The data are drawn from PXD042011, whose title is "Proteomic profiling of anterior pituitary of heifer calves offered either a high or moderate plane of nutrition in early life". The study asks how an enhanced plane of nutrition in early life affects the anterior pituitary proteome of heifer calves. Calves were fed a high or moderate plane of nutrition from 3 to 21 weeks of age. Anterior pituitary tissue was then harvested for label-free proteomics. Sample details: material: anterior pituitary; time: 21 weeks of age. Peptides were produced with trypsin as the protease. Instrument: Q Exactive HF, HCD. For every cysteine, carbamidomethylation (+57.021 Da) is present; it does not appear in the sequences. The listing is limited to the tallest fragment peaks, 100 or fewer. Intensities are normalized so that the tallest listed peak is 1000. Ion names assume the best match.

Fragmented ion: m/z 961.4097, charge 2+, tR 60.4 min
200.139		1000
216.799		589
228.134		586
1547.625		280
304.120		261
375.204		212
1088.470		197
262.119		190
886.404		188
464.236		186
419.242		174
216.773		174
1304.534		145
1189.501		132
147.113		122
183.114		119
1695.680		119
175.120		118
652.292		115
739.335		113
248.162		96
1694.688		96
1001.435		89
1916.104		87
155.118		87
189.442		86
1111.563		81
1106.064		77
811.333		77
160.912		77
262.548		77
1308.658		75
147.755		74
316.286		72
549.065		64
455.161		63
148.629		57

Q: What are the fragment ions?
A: 147.113: y(1) | 248.162: y(2) | 464.236: y(4) | 652.292: y(6) | 739.335: y(7) | 886.404: y(8) | 1001.435: y(9) | 1088.470: y(10) | 1189.501: y(11) | 1304.534: y(12) | 1547.625: y(14) | 1694.688: y(15) | 228.134: b(2) | 375.204: b(3) | 200.139: a(2) | 262.119: int. FN | 1695.680: y(15) M+1

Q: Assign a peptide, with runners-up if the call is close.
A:
1) NIFNEDTSDFSGMSETK (99%)

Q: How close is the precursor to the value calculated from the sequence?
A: Since the calculated m/z is 961.4096, the error works out to +0.1 ppm.

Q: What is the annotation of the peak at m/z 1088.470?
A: The ion y(10) accounts for m/z 1088.470: the last 10 residues (SDFSGMSETK), charge 1+.

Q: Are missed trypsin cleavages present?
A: No site was missed.

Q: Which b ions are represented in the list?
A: b2 and b3.